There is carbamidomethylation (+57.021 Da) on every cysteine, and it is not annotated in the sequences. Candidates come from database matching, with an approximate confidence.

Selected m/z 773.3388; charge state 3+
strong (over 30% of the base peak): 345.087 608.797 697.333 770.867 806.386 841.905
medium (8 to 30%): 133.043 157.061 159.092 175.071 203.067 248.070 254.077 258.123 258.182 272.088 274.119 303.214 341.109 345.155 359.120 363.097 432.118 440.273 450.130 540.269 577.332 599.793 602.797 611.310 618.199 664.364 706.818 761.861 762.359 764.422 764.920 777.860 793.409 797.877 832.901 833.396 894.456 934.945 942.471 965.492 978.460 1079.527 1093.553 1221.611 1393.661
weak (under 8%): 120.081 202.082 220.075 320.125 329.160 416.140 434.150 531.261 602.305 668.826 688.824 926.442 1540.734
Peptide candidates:
1. DSCSWAAFGDQQATESHHRK | almost certain
Modified residues: only the fixed ones
Formula: C96H140N32O34S
Mass error: +0.7 ppm
Explained intensity: 78%
Cleavages seen: 17 of 19
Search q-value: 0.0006
Protein: Aftiphilin (AFTPH, Q6ULP2)
Protein positions: 581-600
Observed mass: 2316.995 Da
Assignments:
* 303.214 = y(2) +RK
* 440.273 = y(3) +H
* 577.332 = y(4) +H
* 664.364 = y(5) +S
* 793.409 = y(6) +E
* 894.456 = y(7) +T
* 965.492 = y(8) +A
* 1093.553 = y(9) +Q
* 1221.611 = y(10) +Q
* 611.310 = y(10) 2+
* 668.826 = y(11) 2+ +D
* 1393.661 = y(12) +G
* 697.333 = y(12) 2+
* 1540.734 = y(13) +F
* 770.867 = y(13) 2+
* 806.386 = y(14) 2+ +A
* 841.905 = y(15) 2+ +A
* 934.945 = y(16) 2+ +W
* 978.460 = y(17) 2+ +S
* 203.067 = b(2) +DS
* 363.097 = b(3) +C
* 450.130 = b(4) +S
* 602.305 = y(10)-H2O 2+
* 602.797 = y(10)-NH3 2+
* 688.824 = y(12)-NH3 2+
* 761.861 = y(13)-H2O 2+
* 762.359 = y(13)-NH3 2+
* 797.877 = y(14)-NH3 2+
* 832.901 = y(15)-H2O 2+
* 833.396 = y(15)-NH3 2+
* 345.087 = b(3)-H2O
* 432.118 = b(4)-H2O
* 618.199 = b(5)-H2O
* 175.071 = a(2)
* 220.075 = internal-SC-CO
* 248.070 = internal-SC
* 258.123 = internal-WA
* 274.119 = internal-SW
* 320.125 = internal-FGD
* 329.160 = internal-WAA
* 345.155 = internal-SWA
* 416.140 = internal-CSW-H2O
* 434.150 = internal-CSW
* 120.081 = imm. F
* 133.043 = imm. C(cam)
* 159.092 = imm. W

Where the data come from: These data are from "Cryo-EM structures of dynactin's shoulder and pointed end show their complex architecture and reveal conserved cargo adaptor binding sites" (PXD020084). The biological source of the sample is Homo sapiens. Sample details: run type: fraction series; material: purified dynactin complex from brain; treatment: BS3 crosslinking; dose: 1.5 mM BS3; time: 2 hours crosslinking at 4 °C; extract: strong cation exchange crosslink enrichment; fraction: SCX fractions 24-27. The proteins had been digested by trypsin. The data come from Orbitrap Fusion Lumos.